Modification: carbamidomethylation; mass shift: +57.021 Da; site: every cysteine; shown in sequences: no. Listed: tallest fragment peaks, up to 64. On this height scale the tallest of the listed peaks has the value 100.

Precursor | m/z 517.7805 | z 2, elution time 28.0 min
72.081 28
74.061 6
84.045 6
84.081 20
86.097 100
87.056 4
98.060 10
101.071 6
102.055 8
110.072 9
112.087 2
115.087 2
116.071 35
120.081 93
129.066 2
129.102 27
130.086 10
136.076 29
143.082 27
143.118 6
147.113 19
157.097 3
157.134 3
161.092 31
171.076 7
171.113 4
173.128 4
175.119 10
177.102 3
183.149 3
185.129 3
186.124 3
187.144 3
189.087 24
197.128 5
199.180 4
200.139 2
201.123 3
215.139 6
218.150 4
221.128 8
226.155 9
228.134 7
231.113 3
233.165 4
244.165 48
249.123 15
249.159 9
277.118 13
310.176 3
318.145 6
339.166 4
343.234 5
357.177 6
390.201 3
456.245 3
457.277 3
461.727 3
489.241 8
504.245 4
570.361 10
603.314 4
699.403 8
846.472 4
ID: STFELNVPK
How sure: 0.99
Mods: none | Monoisotopic mass: 1033.5444 Da | Mass error: +2.0 ppm | Explained intensity: 72% | Observed mass: 1033.546 Da | Residues whose order the peaks leave open: S1-T2
Matched peaks: 72.081 -> immonium V | 74.061 -> immonium T | 84.045 -> immonium E-H2O | 84.081 -> immonium K-NH3 | 86.097 -> immonium L/I | 87.056 -> immonium N | 102.055 -> immonium E | 120.081 -> immonium F | 129.102 -> y_1-H2O | 130.086 -> y_1-NH3 | 147.113 -> y_1 | 161.092 -> a_2 | 171.076 -> b_2-H2O | 189.087 -> b_2 | 197.128 -> int(VP) | 200.139 -> int(LN-CO) | 221.128 -> int(TF-CO) | 226.155 -> y_2-H2O | 228.134 -> int(LN) | 231.113 -> int(TF-H2O) | 244.165 -> y_2 | 249.123 -> int(TF) | 277.118 -> int(FE) | 318.145 -> b_3-H2O | 339.166 -> int(ELN-H2O) | 343.234 -> y_3 | 357.177 -> int(ELN) | 390.201 -> int(FEL) | 456.245 -> int(ELNV) | 457.277 -> y_4 | 504.245 -> int(FELN) | 570.361 -> y_5 | 699.403 -> y_6 | 846.472 -> y_7

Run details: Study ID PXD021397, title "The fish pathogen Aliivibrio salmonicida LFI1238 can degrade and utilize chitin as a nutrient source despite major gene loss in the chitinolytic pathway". The sample under study is from Aliivibrio salmonicida LFI1238. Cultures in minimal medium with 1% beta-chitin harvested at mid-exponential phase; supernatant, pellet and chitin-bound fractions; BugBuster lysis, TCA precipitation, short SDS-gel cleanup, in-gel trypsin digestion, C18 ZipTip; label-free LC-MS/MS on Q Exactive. Digestion of the proteins employed trypsin. Instrument: Q Exactive; fragmentation: HCD.